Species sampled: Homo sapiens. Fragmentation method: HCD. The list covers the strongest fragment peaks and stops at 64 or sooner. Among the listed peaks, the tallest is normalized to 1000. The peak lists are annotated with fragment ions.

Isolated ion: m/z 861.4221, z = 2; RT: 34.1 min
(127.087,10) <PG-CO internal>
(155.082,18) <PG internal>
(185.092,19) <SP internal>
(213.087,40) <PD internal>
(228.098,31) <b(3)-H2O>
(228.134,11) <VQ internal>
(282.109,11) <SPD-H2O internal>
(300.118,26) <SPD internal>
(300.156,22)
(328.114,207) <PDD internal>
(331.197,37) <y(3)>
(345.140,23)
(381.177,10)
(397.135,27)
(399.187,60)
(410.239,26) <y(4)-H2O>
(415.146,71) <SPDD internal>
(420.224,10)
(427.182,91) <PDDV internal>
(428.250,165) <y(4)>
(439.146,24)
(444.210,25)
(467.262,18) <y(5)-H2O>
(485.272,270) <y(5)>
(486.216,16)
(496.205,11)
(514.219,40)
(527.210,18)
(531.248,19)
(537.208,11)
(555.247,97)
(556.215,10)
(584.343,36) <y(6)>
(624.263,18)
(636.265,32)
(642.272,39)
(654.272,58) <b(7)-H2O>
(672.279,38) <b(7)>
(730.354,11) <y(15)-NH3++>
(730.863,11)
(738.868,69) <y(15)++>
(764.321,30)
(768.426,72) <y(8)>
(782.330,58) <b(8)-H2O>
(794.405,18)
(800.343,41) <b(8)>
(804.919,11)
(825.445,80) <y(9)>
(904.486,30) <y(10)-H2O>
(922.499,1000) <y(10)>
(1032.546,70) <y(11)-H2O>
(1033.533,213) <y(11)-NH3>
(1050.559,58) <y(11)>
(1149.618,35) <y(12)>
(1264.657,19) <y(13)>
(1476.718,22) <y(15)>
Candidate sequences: {"GTSPDDVQPGPSVGPPSK": 0.99}
Monoisotopic mass: 1720.8268 Da | Mass error: +1.7 ppm | Intensity explained: 84% | Protein match: Nitric oxide synthase-interacting protein (NOSIP, Q9Y314) | Protein's organism: Homo sapiens | Neutral mass: 1720.830 Da | Order taken from the database: G1-S3, P4-D5, P11-S12, P16-K18